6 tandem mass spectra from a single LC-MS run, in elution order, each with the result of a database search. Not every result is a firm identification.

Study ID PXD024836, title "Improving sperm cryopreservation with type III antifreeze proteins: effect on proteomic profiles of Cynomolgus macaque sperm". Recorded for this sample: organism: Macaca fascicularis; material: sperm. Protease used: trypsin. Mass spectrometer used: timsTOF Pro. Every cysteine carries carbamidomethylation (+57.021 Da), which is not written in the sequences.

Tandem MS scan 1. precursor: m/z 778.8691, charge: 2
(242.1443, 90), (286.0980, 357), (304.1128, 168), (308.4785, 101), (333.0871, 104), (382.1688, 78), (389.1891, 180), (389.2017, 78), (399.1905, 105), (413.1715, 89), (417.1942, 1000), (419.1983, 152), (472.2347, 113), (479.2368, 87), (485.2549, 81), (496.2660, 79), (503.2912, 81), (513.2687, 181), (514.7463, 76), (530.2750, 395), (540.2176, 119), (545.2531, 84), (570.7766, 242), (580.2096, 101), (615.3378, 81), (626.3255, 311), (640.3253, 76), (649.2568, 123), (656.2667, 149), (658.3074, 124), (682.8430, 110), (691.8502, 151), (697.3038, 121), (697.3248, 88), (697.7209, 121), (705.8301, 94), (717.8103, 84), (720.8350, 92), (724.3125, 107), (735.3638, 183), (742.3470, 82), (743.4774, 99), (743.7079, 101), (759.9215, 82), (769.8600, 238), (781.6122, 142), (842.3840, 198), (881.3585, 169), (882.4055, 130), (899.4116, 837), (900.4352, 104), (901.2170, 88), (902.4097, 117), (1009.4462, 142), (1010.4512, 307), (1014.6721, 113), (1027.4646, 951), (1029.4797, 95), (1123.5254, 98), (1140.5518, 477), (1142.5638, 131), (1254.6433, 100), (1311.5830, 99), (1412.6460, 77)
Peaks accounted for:
| m/z | ion |
|---|---|
| 286.0980 | b3-18 |
| 304.1128 | b3 |
| 389.2017 | a4 |
| 399.1905 | b4-18 |
| 417.1942 | b4 |
| 472.2347 | y4-17 |
| 530.2750 | b5 |
| 570.7766 | y10^2 |
| 626.3255 | y5 |
| 640.3253 | b6-18 |
| 682.8430 | y12-18^2 |
| 691.8502 | y12^2 |
| 697.3248 | b13-17^2 |
| 705.8301 | b13^2 |
| 724.3125 | y6-17 |
| 735.3638 | y13^2 |
| 769.8600 | precursor-18^2 |
| 842.3840 | y7 |
| 882.4055 | y8-17 |
| 899.4116 | y8 |
| 1009.4462 | y9-18 |
| 1010.4512 | y9-17 |
| 1027.4646 | y9 |
| 1123.5254 | y10-17 |
| 1140.5518 | y10 |
| 1311.5830 | b12 |
Proposed sequence: SSELIQGTN(deam)HQDVK
How sure: 95%
Close rivals: n/a
Mods: deamidation on N9
Formula: C64H105N19O26
Share of listed intensity explained: 63%

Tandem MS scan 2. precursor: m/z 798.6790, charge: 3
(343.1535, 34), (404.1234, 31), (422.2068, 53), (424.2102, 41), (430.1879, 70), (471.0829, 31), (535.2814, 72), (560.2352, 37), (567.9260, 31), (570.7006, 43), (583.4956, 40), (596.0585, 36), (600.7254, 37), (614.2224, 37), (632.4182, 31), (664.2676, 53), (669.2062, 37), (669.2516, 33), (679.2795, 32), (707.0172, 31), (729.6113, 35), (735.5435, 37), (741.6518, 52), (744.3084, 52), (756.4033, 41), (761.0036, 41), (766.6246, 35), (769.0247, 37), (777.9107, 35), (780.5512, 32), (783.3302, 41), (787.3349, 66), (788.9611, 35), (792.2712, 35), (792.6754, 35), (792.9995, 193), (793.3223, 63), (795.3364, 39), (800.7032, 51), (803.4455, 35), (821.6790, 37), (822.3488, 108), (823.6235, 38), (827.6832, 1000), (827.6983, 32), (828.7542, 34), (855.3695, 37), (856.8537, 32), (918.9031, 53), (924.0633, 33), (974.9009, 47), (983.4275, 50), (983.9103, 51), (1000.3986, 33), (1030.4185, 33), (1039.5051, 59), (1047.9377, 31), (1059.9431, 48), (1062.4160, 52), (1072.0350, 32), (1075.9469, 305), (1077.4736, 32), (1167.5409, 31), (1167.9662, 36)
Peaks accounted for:
| m/z | ion |
|---|---|
| 422.2068 | y4 |
| 430.1879 | b4 |
| 535.2814 | y5 |
| 614.2224 | b10^2 |
| 669.2516 | b11-18^2 |
| 792.6754 | precursor-18^3 |
| 792.9995 | precursor-17^3 |
| 856.8537 | b14^2 |
| 1030.4185 | b17^2 |
| 1039.5051 | y9 |
| 1075.9469 | y18^2 |
| 1167.5409 | y10 |
Proposed sequence: DKGEEQCQDHQELDFISGMK
How sure: 75%
Close rivals: n/a

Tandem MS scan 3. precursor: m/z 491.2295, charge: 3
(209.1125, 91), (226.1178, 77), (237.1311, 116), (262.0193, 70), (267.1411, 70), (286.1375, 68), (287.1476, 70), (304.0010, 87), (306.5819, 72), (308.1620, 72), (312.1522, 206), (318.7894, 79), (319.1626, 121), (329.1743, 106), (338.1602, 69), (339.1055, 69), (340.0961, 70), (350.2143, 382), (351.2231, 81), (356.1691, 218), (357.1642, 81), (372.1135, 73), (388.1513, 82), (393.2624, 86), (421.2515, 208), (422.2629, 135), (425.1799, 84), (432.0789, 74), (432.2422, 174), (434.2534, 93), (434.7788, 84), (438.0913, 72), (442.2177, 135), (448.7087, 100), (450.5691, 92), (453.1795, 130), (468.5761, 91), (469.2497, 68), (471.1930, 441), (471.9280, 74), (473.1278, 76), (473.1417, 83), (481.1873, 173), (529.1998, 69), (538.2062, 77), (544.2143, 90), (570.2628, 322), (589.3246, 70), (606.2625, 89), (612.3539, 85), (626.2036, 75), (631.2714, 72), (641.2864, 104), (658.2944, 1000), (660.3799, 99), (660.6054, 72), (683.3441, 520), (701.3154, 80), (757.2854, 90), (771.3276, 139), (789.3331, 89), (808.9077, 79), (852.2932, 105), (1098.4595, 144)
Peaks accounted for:
| m/z | ion |
|---|---|
| 286.1375 | internal LGD |
| 319.1626 | y3 |
| 350.2143 | b3 |
| 356.1691 | internal HAF |
| 421.2515 | b4 |
| 432.2422 | y4 |
| 471.1930 | internal HAFD |
| 473.1278 | internal DMED(-h2o) |
| 658.2944 | y6 |
| 683.3441 | b6 |
| 771.3276 | y7-18 |
| 789.3331 | y7 |
Proposed sequence: IVHAFDMED(-h2o)LGDK
How sure: 50%
Close rivals: IVHAFDME(-h2o)DLGDK, 40%

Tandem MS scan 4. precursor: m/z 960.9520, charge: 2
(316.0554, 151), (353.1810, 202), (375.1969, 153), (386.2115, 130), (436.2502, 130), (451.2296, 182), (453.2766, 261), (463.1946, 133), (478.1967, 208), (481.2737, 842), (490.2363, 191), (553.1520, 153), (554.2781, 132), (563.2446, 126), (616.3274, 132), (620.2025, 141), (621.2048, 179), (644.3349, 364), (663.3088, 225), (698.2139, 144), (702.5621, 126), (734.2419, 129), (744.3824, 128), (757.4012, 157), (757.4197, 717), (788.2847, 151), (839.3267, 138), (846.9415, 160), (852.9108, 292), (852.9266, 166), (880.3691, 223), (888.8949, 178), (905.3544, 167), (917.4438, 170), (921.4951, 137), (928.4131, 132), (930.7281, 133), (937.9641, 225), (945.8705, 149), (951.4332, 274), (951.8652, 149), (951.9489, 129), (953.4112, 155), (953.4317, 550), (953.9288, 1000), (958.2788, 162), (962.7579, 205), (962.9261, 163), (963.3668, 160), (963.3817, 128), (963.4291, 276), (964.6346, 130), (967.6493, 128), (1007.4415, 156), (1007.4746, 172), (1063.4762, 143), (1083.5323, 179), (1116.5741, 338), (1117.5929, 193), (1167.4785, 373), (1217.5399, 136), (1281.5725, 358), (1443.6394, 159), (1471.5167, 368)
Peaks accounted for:
| m/z | ion |
|---|---|
| 620.2025 | b5 |
| 744.3824 | y13^2 |
| 852.9266 | y15^2 |
| 951.9489 | precursor-18^2 |
| 1116.5741 | y10 |
Proposed sequence: TDCGWGKPISESLESVR
How sure: 45%
Close rivals: n/a

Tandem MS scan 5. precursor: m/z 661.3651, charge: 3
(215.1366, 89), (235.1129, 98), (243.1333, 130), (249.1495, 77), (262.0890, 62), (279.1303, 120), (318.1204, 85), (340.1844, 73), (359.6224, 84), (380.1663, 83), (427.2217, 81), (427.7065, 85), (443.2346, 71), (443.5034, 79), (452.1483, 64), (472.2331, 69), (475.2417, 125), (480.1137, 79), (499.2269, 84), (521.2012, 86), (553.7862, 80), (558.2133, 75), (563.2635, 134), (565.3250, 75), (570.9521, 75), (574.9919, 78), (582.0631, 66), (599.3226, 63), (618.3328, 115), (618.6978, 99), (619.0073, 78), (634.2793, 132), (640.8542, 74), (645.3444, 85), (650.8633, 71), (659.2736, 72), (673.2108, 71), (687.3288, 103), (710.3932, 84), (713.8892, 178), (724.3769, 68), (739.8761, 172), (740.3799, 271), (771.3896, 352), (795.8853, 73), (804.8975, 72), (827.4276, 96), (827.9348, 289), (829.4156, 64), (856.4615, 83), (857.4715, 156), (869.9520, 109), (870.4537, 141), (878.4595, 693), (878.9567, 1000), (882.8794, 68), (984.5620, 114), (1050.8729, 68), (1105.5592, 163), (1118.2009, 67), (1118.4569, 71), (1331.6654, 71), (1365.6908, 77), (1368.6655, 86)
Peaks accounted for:
| m/z | ion |
|---|---|
| 340.1844 | internal PIE |
| 443.2346 | internal QWK |
| 640.8542 | y10-18^2 |
| 713.8892 | y11^2 |
| 771.3896 | y12^2 |
| 827.9348 | y13^2 |
| 856.4615 | y7 |
| 869.9520 | y14-17^2 |
| 870.4537 | y14-17^2 M+1 |
| 878.4595 | y14^2 |
| 878.9567 | y14^2 M+1 |
| 984.5620 | y8 |
Proposed sequence: LITIN(deam)QQWKPIEELQK
How sure: 75%
Close rivals: LITINQ(deam)QWKPIEELQK, 5%; LITINQQ(deam)WKPIEELQK, 5%

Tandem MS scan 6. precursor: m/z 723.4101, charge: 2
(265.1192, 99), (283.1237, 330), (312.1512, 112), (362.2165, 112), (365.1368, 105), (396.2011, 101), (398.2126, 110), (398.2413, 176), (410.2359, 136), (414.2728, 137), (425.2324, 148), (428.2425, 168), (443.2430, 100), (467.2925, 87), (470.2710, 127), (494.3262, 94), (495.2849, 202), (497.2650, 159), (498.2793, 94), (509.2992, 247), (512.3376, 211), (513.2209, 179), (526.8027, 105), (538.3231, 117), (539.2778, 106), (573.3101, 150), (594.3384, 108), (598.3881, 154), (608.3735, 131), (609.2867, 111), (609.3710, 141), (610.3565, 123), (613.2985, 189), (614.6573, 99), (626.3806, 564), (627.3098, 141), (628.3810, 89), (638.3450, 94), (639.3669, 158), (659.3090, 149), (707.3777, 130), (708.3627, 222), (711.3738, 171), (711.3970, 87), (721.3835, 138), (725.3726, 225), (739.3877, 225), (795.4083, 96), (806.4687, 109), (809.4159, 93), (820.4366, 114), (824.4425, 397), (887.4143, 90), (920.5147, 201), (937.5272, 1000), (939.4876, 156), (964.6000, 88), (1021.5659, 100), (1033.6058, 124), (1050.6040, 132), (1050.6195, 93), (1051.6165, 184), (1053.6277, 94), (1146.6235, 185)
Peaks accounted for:
| m/z | ion |
|---|---|
| 265.1192 | y2-18 |
| 283.1237 | y2 |
| 312.1512 | internal PVD |
| 396.2011 | y3 |
| 425.2324 | internal PVDI |
| 443.2430 | internal DILT |
| 494.3262 | b5-18 |
| 509.2992 | y4 |
| 512.3376 | b5 |
| 598.3881 | a6 |
| 608.3735 | b6-18 |
| 626.3806 | b6 |
| 639.3669 | internal PVDILT |
| 820.4366 | y7 |
| 920.5147 | b9-17 |
| 937.5272 | b9 |
| 1050.6195 | b10 |
Proposed sequence: ILVVSNPVDILTY
How sure: 60%
Close rivals: IIVVSNPVDILTY, 15%